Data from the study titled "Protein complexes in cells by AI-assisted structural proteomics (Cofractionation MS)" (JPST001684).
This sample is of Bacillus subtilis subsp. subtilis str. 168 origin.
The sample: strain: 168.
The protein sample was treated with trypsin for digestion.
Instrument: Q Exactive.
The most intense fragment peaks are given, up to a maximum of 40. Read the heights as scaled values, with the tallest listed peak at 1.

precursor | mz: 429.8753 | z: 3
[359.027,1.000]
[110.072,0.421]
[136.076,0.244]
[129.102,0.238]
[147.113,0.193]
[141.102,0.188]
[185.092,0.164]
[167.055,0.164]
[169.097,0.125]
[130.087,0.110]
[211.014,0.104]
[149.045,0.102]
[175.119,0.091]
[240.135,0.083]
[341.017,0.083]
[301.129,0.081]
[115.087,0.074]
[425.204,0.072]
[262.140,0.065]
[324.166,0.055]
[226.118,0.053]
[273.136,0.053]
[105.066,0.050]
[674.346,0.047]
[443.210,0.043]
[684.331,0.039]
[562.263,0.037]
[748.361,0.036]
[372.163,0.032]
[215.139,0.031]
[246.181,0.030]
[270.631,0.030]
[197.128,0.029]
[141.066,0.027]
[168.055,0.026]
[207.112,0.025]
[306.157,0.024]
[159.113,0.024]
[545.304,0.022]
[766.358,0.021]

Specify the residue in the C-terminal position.
Residue: lysine (K).

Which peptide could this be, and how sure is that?
PAAYHSVHYDK
Estimated probability: 0.99

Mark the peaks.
{"y(1)": 147.113, "y(2)": 262.140, "y(3)": 425.204, "y(4)": 562.263, "y(6)": 748.361, "y(7)²⁺": 443.210, "b(2)": 169.097, "b(3)": 240.135, "b(5)²⁺": 270.631, "y(1)-H2O": 129.102, "y(1)-NH3": 130.087, "a(2)": 141.102, "HSV-H2O internal": 306.157, "HSV internal": 324.166, "AYH internal": 372.163, "imm H": 110.072, "imm Y": 136.076}

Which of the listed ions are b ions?
b2, b3 and b5.

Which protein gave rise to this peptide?
Bacilliredoxin BrxB (brxB, P54534), residues 61 to 71.

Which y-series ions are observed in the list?
y1, y2, y3, y4, y6 and y7.

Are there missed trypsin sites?
There are none.